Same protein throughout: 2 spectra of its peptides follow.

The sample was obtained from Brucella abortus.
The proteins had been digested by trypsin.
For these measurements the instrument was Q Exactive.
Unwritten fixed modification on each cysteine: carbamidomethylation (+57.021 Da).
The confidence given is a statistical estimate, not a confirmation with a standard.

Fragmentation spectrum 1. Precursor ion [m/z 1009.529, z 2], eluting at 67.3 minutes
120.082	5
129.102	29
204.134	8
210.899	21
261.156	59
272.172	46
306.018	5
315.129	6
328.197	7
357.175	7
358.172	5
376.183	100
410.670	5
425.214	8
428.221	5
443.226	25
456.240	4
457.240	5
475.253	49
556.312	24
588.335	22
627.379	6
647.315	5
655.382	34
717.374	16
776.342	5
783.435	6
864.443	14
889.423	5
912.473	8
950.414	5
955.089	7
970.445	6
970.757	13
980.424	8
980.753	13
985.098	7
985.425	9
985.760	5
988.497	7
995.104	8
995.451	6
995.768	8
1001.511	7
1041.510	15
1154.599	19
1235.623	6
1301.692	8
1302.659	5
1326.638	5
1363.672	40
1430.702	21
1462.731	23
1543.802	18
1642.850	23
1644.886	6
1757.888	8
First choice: KAGADIVGAEELFEIVN[Deamidated]GGK
Match probability: 99%
Interpreted peaks: 120.08: imm F, 129.10: y1-H2O, 204.13: y2, 261.16: y3, 315.13: int(AGAD), 328.20: b4, 357.18: int(GADI), 358.17: y4-H2O, 376.18: y4, 425.21: b5-H2O, 443.23: b5, 475.25: y5, 556.31: b6, 588.34: y6, 627.38: a7, 655.38: b7, 717.37: y7, 783.44: b9, 864.44: y8, 912.47: b10, 1041.51: b11, 1154.60: b12, 1235.62: y11, 1301.69: b13, 1363.67: y13, 1430.70: b14, 1462.73: y14, 1543.80: b15, 1642.85: b16, 1757.89: b17

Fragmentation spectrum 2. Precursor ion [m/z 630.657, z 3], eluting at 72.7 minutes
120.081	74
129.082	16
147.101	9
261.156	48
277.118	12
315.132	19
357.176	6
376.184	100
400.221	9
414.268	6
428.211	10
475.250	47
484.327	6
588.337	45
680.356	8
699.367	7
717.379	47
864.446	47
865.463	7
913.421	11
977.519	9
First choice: AGADIVGAEELFEIVN[Deamidated]GGK
Match probability: 99%
Interpreted peaks: 120.08: imm F, 261.16: y3, 277.12: int(FE), 315.13: b4, 357.18: int(GADI), 376.18: y4, 400.22: a5, 428.21: b5, 475.25: y5, 588.34: y6, 699.37: y7-H2O, 717.38: y7, 864.45: y8, 913.42: b10, 977.52: y9

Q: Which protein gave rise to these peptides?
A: Large ribosomal subunit protein uL1 (rplA, Q57CP5).

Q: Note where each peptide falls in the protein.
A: KAGADIVGAEELFEIVNGGK (89-108), AGADIVGAEELFEIVNGGK (90-108).

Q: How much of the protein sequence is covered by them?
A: The sequence coverage is 20 of 233 residues, equal to 9%.